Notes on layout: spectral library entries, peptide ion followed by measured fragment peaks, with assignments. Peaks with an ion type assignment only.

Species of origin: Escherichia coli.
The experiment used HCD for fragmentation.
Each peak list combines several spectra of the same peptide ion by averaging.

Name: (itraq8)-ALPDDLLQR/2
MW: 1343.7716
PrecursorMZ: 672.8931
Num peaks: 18
101.072 7 imm. Q
158.093 10 y1-NH3
175.120 67 y1
286.152 13 y2-NH3
305.210 14 whole tag
328.115 20 PDD internal
348.252 9 a1
376.248 100 b1
441.199 13 LPDD internal
461.338 13 a2
489.332 35 b2
529.348 51 y4
644.375 39 y5
816.441 17 b5
839.429 5 y7-NH3
856.456 55 y7
929.520 8 b6
969.540 26 y8
Certainty: firm, 99%

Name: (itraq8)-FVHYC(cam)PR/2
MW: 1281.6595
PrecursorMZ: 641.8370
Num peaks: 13
110.072 100 imm. H
136.077 24 imm. Y
175.120 40 y1
255.146 45 y2-NH3
272.174 34 y2
305.211 46 whole tag
424.287 18 a1
432.206 19 y3
452.279 54 b1
551.352 32 b2
595.268 19 y4
732.326 47 y5
831.393 43 y6
Certainty: firm, 99%

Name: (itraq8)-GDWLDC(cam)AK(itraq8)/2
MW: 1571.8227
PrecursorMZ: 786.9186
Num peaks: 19
133.044 11 imm. C(cam)
159.093 15 imm. W
305.212 22 whole tag
362.234 26 b1
451.319 38 y1
477.263 100 b2
522.358 10 y2
635.348 11 a3
663.344 30 b3
682.390 24 y3
748.436 7 a4
776.429 17 b4
797.416 14 y4
891.457 37 b5
910.502 8 y5
1023.494 5 a6
1051.483 11 b6
1096.583 15 y6
1122.526 10 b7
Certainty: firm, 99%

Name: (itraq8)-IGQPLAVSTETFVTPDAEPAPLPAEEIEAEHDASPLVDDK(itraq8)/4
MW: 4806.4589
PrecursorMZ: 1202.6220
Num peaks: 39
110.073 23 imm. H
141.103 23 PA-CO internal
169.099 33 PA internal
185.093 14 SP internal
201.126 20 VT internal
213.089 59 PD internal
266.152 18 PAP internal
284.126 47 PDA internal
305.212 27 whole tag
314.137 26 TPD internal
348.194 13 TFV internal
379.237 18 PAPL internal
385.175 26 TPDA internal
413.169 49 PDAE internal
418.298 61 b1
427.186 21 PAEE internal
451.319 67 y1
566.347 38 y2
581.262 22 PDAEPA internal
603.380 99 b3
681.378 25 y3
813.519 28 b5
884.556 79 b6
983.627 100 b7
990.595 30 y6
1070.647 18 b8
1135.070 35 y18++
1148.636 15 y8
1240.145 20 y20++
1300.742 18 b10
1324.197 35 y22++
1324.684 68 y22++ iso1
1383.782 29 b11-H2O
1400.716 16 y10
1401.773 26 b11
1530.239 17 y26++
1530.747 51 y26++ iso1
1548.835 14 b12
1647.938 20 b13
Certainty: firm, 99%

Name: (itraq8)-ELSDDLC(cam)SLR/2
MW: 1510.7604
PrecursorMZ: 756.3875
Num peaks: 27
133.044 18 imm. C(cam)
158.093 21 y1-NH3
173.130 13 LS-CO internal
175.120 100 y1
201.125 12 LS internal
271.178 12 y2-NH3
288.205 11 y2
305.211 16 whole tag
318.095 10 SDD internal
358.211 9 y3-NH3
375.238 12 y3
406.260 13 a1
431.181 8 LSDD internal
434.255 96 b1
518.244 10 y4-NH3
519.347 7 a2
535.269 11 y4
547.342 19 b2
648.355 80 y5
747.385 9 parent-H2O++
749.400 16 b4
763.382 47 y6
864.429 43 b5
878.407 9 y7
965.442 31 y8
977.512 11 b6
1078.528 48 y9
Certainty: firm, 99%